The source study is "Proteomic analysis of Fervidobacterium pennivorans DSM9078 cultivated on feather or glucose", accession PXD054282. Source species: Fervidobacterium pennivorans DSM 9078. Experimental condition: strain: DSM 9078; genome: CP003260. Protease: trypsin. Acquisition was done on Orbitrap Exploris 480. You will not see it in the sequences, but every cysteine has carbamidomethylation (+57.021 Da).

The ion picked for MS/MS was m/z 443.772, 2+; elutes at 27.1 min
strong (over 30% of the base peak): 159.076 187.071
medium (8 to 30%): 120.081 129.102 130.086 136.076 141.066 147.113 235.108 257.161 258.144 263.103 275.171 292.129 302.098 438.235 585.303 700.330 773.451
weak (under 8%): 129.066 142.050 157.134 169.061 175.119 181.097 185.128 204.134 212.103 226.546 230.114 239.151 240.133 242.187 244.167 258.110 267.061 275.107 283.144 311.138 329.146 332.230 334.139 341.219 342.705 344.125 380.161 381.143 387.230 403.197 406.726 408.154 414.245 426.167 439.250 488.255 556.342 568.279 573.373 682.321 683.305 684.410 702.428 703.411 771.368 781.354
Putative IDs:
- IAEQLKGK: 90%
Molecular formula: C39H71N11O12
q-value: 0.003
Organism: Fervidobacterium pennivorans
Cleavage: one end was not made by the enzyme
Interpreted peaks: y(1)-H2O at 129.102, y(1)-NH3 at 130.086, y(1) at 147.113, a(2) at 157.134, b(2) at 185.128, y(2) at 204.134, y(3) at 332.230, y(6)-H2O²⁺ at 342.705, y(7)²⁺ at 387.230, y(5)-NH3 at 556.342, y(5) at 573.373, y(6)-H2O at 684.410, y(7) at 773.451